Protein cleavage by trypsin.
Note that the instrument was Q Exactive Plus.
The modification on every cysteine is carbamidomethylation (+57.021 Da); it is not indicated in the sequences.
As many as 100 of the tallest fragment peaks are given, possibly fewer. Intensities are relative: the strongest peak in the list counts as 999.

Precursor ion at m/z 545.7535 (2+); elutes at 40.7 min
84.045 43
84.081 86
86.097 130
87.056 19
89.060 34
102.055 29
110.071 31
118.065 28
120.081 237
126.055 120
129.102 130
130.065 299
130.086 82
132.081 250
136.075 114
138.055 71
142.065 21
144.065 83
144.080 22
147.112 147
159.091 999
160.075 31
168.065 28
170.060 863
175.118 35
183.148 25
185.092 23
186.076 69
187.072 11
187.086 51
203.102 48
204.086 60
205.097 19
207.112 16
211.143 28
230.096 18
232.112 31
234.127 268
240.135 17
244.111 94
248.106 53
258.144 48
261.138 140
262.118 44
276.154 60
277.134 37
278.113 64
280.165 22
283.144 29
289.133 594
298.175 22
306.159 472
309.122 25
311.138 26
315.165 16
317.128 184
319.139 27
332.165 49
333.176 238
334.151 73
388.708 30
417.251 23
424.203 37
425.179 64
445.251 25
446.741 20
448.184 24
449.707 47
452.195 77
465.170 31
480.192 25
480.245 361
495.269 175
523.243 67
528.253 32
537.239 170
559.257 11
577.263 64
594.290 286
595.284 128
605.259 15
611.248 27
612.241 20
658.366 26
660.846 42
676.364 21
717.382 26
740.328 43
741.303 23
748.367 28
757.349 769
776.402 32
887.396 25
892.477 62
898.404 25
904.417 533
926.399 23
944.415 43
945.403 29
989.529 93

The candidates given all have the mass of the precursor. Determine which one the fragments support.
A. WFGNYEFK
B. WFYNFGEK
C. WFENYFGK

B, that is, WFYNFGEK. How many b and y ions match? 4 for A, 8 for B and 4 for C.

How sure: confident, 99%
Fragment assignments: y1 at 147.112; y2 at 276.154; y3 at 333.176; y4 at 480.245; y5 at 594.290; y6 at 757.349; y7 at 904.417; b2 at 334.151; y1-H2O at 129.102; y1-NH3 at 130.086; y2-H2O at 258.144; y3-H2O at 315.165; y4-NH3(2+) at 232.112; y5-NH3 at 577.263; y5-NH3(2+) at 289.133; y7-NH3 at 887.396; b5-NH3 at 741.303; a2 at 306.159; precursor-NH3(2+) at 537.239; int. GE at 187.072; int. FG at 205.097; int. NF at 262.118; int. YN at 278.113; int. FY-CO at 283.144; int. FY at 311.138; int. NFG at 319.139; int. FYN at 425.179; int. NFGE at 448.184; imm E-H2O at 84.045; imm K-NH3 at 84.081; imm N at 87.056; imm E at 102.055; imm F at 120.081; imm Y at 136.075; imm W at 159.091